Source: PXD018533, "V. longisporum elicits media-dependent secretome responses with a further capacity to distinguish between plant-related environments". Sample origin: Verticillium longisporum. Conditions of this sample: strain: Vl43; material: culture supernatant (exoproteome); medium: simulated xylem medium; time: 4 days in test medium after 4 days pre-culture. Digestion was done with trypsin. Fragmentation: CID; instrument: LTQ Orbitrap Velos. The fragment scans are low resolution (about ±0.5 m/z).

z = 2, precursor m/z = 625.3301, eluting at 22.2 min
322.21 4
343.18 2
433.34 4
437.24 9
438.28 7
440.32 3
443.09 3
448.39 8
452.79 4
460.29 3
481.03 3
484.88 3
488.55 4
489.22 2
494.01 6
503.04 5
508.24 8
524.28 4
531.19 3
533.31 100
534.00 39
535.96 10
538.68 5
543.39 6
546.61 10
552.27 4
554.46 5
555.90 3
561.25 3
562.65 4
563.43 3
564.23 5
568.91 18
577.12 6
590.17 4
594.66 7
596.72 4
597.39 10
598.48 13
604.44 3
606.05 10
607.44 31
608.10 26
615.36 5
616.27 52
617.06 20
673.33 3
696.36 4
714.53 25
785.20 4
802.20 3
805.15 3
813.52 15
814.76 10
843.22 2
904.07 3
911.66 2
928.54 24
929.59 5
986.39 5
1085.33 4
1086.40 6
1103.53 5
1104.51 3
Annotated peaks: 448.39 is y4, 714.53 is y6 +HE, 813.52 is y7 +V, 928.54 is y8 +D, 533.31 is y9^2 +H, 568.91 is y10^2 +A, 322.21 is b3 +LAH, 437.24 is b4 +D, 673.33 is b6 +VH, 1103.53 is b10, 696.36 is y6-H2O, 616.27 is precursor-H2O^2, 929.59 is y8 13C, 1104.51 is b10 13C
Best candidate: LAHDVHETTVK
Posterior probability: 99%
Monoisotopic mass: 1248.6463 Da | Precursor error: -0.5 ppm | Neutral mass: 1248.646 Da | Specificity: one end was not made by the enzyme | Order not shown by the fragments: T8-V10